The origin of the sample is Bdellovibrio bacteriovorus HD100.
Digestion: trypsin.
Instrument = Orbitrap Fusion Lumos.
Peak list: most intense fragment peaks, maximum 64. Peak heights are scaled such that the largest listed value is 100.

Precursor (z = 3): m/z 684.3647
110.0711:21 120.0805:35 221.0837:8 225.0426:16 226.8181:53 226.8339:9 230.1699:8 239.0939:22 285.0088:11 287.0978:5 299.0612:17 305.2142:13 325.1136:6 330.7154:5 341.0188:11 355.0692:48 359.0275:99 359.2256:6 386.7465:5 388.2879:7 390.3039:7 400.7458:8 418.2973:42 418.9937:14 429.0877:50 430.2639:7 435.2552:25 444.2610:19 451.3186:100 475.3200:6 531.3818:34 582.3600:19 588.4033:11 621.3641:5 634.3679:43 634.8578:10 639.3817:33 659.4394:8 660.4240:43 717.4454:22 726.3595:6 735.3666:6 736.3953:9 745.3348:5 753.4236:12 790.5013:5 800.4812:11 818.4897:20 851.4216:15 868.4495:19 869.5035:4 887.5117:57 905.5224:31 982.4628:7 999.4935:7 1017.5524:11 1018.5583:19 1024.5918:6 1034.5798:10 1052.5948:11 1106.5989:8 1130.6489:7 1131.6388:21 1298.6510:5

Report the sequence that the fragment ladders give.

The precursor, m/z 684.3647 with charge state 3+, has neutral mass 2050.072 Da.

With water plus a proton (19.018) as the starting point, the y ladder from the C-terminus reads:
y1 451.3186: +432.3008 = K(+304.21)
y2 582.3600: +131.0414 = M
y3 639.3817: +57.0217 = G
y4 753.4236: +114.0419 = N
y5 868.4495: +115.0259 = D
y6 999.4935: +131.0440 = M
Remaining mass between the last y ion and MH+: 1051.59 = an unread stretch

b ladder (N-terminus first), start = proton (1.007):
b1 418.2973: +417.2900 = L/I with the terminal +304.21
b2 531.3818: +113.0845 = L/I
b3 660.4240: +129.0422 = E
b4 717.4454: +57.0214 = G
b5 818.4897: +101.0443 = T
b6 905.5224: +87.0327 = S
b7 1052.5948: +147.0724 = F
b9 1298.6510: +246.0562 = a gap that fits D + M (order open)

Peptide: (+304.21)-IIEGTSFMDNGMK(+304.21) | calculated mass: 2050.072 Da. Caveat: nothing in these steps tells L from I.

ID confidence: 99%
Fragment ions: 120.0805 Imm-F, 287.0978 DNG internal, 305.2142 cleaved tag, 390.3039 a1, 418.2973 b1, 451.3186 y1, 531.3818 b2, 582.3600 y2, 639.3817 y3, 660.4240 b3, 717.4454 b4, 736.3953 y4-NH3, 753.4236 y4, 790.5013 a5, 800.4812 b5-H2O, 818.4897 b5, 851.4216 y5-NH3, 868.4495 y5, 887.5117 b6-H2O, 905.5224 b6, 982.4628 y6-NH3, 999.4935 y6, 1024.5918 a7, 1034.5798 b7-H2O, 1052.5948 b7, 1298.6510 b9